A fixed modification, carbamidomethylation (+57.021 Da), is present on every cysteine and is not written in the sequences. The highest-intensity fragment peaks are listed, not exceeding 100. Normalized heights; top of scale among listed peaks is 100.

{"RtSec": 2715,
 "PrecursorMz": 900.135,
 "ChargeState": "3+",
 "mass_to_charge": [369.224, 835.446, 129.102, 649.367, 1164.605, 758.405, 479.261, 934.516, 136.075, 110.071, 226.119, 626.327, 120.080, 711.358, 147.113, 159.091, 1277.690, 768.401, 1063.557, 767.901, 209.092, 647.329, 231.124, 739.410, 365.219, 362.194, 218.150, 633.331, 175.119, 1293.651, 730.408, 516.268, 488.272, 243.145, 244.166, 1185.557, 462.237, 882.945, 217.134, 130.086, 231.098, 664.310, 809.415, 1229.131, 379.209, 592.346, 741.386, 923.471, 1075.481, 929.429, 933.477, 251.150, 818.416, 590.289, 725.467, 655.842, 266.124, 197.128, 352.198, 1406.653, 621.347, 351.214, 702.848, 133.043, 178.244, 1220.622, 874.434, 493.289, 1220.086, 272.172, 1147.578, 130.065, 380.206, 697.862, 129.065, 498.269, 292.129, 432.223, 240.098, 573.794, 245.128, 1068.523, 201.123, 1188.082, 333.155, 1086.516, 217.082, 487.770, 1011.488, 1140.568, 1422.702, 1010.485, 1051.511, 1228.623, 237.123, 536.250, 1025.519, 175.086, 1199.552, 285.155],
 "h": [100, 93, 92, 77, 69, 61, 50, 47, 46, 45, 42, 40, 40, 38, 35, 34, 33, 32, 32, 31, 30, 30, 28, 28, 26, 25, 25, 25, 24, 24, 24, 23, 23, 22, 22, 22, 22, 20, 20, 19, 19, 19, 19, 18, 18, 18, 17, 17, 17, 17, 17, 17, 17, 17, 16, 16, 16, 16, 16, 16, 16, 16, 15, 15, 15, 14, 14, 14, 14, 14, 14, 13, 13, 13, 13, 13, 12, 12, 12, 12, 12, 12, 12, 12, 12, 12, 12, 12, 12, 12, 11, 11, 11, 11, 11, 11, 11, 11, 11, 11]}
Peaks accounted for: y_1 = 147.113, y_2 = 218.150, y_3 = 365.219, y_4 = 479.261, y_5 = 592.346, y_6 = 649.367, y_7 = 835.446, y_8 = 934.516, y_9 = 1063.557, y_10 = 1164.605, y_11 = 1277.690, y_22++ = 1228.623, b_2 = 243.145, b_3 = 380.206, b_4 = 493.289, b_6 = 621.347, b_7 = 758.405, b_11++ = 573.794, b_12 = 1293.651, b_12++ = 647.329, b_13++ = 711.358, b_14++ = 767.901, b_15++ = 818.416, b_16++ = 882.945, b_18++ = 1025.519, y_1-H2O = 129.102, y_1-NH3 = 130.086, y_2-NH3 = 201.123, y_4-NH3 = 462.237, y_10-NH3 = 1147.578, y_13-NH3++ = 768.401, b_2-NH3 = 226.119, b_3-H2O = 362.194, b_7-NH3 = 741.386, b_13-NH3++ = 702.848, b_15-H2O++ = 809.415, b_16-NH3++ = 874.434, b_17-H2O++ = 923.471, a_7 = 730.408, internal GA = 129.065, internal PF-CO = 217.134, internal TE = 231.098, internal PF = 245.128, internal HL = 251.150, internal GAH = 266.124, internal GLN = 285.155, internal FSG = 292.129, internal GFQ = 333.155, internal HLGA = 379.209, internal GLNF = 432.223, internal PFSGF = 536.250, internal PFSGFQ = 664.310, imm H = 110.071, imm F = 120.080, imm W = 159.091, y_22++ iso1 = 1229.131
Leading candidate: NKHLGAHPFSGFQLTEVWGLNFAK, probability 50%; alternatively NKHLGAHPFSGFQITEVWGLNFAK, probability 50%
Observed mass: 2697.383 Da

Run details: Taxon: Prevotella intermedia ATCC 25611 = DSM 20706. The sample: strain: ATCC 25611; medium: brain-heart infusion and tryptic soy broth with hemin, vitamin K and cysteine; time: 24 h growth. Digestion was done with trypsin. Analysis was carried out on Orbitrap Fusion Lumos.